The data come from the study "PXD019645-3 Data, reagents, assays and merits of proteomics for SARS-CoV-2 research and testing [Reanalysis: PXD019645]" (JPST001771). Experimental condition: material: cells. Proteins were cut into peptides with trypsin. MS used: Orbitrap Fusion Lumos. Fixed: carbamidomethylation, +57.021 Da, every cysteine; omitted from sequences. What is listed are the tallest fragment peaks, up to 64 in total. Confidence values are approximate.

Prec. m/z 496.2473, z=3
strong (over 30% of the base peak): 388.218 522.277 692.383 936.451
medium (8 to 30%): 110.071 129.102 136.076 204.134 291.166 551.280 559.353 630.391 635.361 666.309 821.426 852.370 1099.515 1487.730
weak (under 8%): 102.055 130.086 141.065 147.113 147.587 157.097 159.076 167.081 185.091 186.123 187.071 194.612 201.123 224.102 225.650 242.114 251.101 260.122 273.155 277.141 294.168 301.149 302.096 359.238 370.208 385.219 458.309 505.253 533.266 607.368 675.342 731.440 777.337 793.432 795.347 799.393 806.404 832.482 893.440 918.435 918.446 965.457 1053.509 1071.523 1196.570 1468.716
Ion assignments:
* 147.113 = y1+
* 204.134 = y2+
* 291.166 = y3+
* 388.218 = y4+
* 194.612 = y4++
* 551.280 = y5+
* 666.309 = y6+
* 795.347 = y7+
* 852.370 = y8+
* 965.457 = y9+
* 675.342 = y12++
* 294.168 = b2+
* 147.587 = b2++
* 522.277 = b4+
* 635.361 = b5+
* 692.383 = b6+
* 821.426 = b7+
* 936.451 = b8+
* 1099.515 = b9+
* 1196.570 = b10+
* 129.102 = y1-H2O+
* 130.086 = y1-NH3+
* 186.123 = y2-H2O+
* 273.155 = y3-H2O+
* 370.208 = y4-H2O+
* 533.266 = y5-H2O+
* 777.337 = y7-H2O+
* 277.141 = b2-NH3+
* 505.253 = b4-NH3+
* 918.446 = b8-H2O+
* 607.368 = a5+
* 793.432 = a7+
* 1071.523 = a9+
* 157.097 = internal-PS-CO
* 159.076 = internal-GE-CO
* 167.081 = internal-PS-H2O
* 185.091 = internal-PS
* 187.071 = internal-GE
* 224.102 = internal-PSG-H2O
* 242.114 = internal-PSG
* 302.096 = internal-GED
* 385.219 = internal-RLD
* 102.055 = E immonium
* 110.071 = H immonium
* 136.076 = Y immonium
What it could be: {"HRLDLGEDYPSGK": "secure, 99%"}
Modified residues: none | Molecular formula: C64H99N19O22 | Intensity explained: 86% | Cleavages seen: 11 of 12 | Observed mass: 1485.720 Da | Order not shown by the fragments: L3-D4